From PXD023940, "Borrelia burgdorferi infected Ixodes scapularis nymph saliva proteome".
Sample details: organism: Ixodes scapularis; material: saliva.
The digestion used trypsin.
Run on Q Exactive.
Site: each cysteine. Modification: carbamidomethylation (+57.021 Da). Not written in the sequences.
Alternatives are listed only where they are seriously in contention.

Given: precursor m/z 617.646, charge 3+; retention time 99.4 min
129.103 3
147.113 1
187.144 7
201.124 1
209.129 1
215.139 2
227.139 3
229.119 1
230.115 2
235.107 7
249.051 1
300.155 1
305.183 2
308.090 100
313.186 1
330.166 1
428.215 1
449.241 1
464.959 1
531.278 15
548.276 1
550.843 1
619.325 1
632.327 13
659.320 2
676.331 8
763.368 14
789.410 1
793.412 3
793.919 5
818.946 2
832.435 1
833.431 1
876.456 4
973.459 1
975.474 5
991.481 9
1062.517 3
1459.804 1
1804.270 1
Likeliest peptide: ITDFAQLADIMTPESAK - very high
Modifications: none; Chemical formula: C81H131N19O28S; Theoretical neutral mass: 1849.9132 Da; Explained intensity: 41%; Source protein: Peroxinectin, putative (IscW_ISCW007552, B7PUM7); Position in protein: 672-688; Species: Ixodes scapularis
Peak identities: 129.103 is y(1)-H2O, 147.113 is y(1), 187.144 is a(2), 201.124 is y(2)-NH3, 215.139 is b(2), 300.155 is internal-LAD, 305.183 is y(3), 313.186 is internal-AQL, 330.166 is b(3), 428.215 is internal-QLAD, 531.278 is y(5), 548.276 is b(5), 632.327 is y(6), 676.331 is b(6), 763.368 is y(7), 789.410 is b(7), 876.456 is y(8), 973.459 is y(9)-H2O, 975.474 is b(9), 991.481 is y(9), 1062.517 is y(10)